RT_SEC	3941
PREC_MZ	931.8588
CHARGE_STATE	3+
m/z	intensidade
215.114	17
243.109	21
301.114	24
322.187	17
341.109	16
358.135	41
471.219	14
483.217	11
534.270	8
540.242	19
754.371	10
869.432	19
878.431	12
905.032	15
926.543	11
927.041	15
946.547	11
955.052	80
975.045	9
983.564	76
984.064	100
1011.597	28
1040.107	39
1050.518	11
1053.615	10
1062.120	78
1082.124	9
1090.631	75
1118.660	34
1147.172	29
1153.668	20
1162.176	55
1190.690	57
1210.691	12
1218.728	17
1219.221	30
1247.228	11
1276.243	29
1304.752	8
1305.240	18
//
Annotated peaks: 1153.668 (y11) | 926.543 (y17²⁺) | 955.052 (y18²⁺) | 1011.597 (y19²⁺) | 1062.120 (y20²⁺) | 1118.660 (y21²⁺) | 1162.176 (y22²⁺) | 1218.728 (y23²⁺) | 1276.243 (y24²⁺) | 243.109 (b2) | 358.135 (b3) | 471.219 (b4) | 946.547 (y18-NH3²⁺) | 341.109 (b3-NH3) | 540.242 (b5-H2O) | 754.371 (b7-H2O) | 215.114 (a2) | 927.041 (y17²⁺ M+1) | 1219.221 (y23²⁺ M+1)
Best match: [+57.0215]-NADLSITLGTSLQIRPSGNLPLATKR - 35%; alternatively another sequence or form - 65%

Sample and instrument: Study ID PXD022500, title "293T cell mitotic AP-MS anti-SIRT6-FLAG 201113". The biological source of the sample is Homo sapiens. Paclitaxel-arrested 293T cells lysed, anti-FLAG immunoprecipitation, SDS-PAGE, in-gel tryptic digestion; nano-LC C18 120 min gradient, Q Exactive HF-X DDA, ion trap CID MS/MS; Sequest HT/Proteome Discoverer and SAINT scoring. Sample conditions: strain: HEK293T; material: cells; treatment: paclitaxel (mitotic arrest); time: mitosis; medium: DMEM with 10% fetal bovine serum; extract: anti-FLAG immunoprecipitation, in-gel digest. Protease used: trypsin. The fragments were produced by HCD.